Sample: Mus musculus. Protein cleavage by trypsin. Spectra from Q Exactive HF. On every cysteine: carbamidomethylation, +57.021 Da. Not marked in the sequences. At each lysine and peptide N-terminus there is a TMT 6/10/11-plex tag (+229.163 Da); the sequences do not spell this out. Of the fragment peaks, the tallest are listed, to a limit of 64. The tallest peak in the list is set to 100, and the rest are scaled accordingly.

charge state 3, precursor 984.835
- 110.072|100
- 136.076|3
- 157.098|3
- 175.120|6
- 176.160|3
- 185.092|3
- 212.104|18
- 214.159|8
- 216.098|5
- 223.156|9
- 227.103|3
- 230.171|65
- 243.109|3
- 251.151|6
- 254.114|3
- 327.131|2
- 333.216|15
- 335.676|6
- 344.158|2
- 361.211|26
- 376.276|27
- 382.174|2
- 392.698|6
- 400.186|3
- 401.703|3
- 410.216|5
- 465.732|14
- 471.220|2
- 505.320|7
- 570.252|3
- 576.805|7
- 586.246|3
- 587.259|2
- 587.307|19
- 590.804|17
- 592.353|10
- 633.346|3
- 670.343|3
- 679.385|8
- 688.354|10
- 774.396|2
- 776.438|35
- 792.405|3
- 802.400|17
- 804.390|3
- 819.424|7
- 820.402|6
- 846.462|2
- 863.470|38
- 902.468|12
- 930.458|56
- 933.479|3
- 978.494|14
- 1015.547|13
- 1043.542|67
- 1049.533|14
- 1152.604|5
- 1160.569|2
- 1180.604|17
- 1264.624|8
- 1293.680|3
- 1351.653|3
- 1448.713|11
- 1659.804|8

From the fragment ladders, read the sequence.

At charge 3+, a precursor m/z of 984.835 gives a neutral mass of 2951.483 Da.

The y ladder begins at 19.018 (water plus a proton) and is read from the C-terminus:
y1 376.276: +357.258 = K(+229.16)
y2 505.320: +129.044 = E
y3 592.353: +87.033 = S
y4 679.385: +87.032 = S
y5 776.438: +97.053 = P
y6 863.470: +87.032 = S
y7 978.494: +115.024 = D
y8 1049.533: +71.039 = A
y10 1264.624: +215.091 = a gap that could be N + T, or Q + S
y11 1351.653: +87.029 = S
y12 1448.713: +97.060 = P
y14 1659.804: +211.091 = a gap that could be N + P
Delta (MH+ - last y): 1292.69 = a gap of unknown composition

We read the b series from the N-terminus, starting from a proton (1.007):
b1 361.211: +360.204 = M with the terminal +229.16
b3 587.307: +226.096 = a gap that could be E + P
b4 688.354: +101.047 = T
b5 802.400: +114.046 = N
b6 930.458: +128.058 = Q
b7 1043.542: +113.084 = L/I
b8 1180.604: +137.062 = H
b9 1293.680: +113.076 = L/I

The steps fix M[226.096 Da]TNQLHL[211.091 Da]PS[215.091 Da]ADSPSSEK, where a mass stands for residues that they leave open. Read L as L or I.

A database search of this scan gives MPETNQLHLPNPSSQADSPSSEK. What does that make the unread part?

PE weighs 226.095, for the gap of 226.096.
PN weighs 211.096, for the gap of 211.091.
SQ weighs 215.091, for the gap of 215.091.
Peptide mass: 2951.470 Da (calculated).

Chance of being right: 99%
Assigned peaks:
110.072: immonium H
1043.542: b(7)
230.171: cleaved tag
930.458: b(6)
863.470: y(6)
776.438: y(5)
376.276: y(1)
361.211: b(1)
587.307: b(3)
212.104: PN internal
590.804: b(8)^2+
802.400: b(5)
1180.604: b(8)
333.216: a(1)
978.494: y(7)
1049.533: y(8)
1015.547: a(7)
902.468: a(6)
1448.713: y(12)
688.354: b(4)
592.353: y(3)
223.156: LH-28 internal
1264.624: y(10)
679.385: y(4)
1659.804: y(14)
505.320: y(2)
251.151: LH internal
216.098: TN internal
1152.604: a(8)
670.343: b(4)-18
400.186: PSSQ internal
586.246: PSSQAD internal
185.092: PS internal
157.098: PS-28 internal
570.252: PETNQ internal
1351.653: y(11)
1293.680: b(9)
243.109: NQ internal
227.103: PE internal
344.158: TNQ internal
1160.569: y(9)-17
471.220: PSSQA internal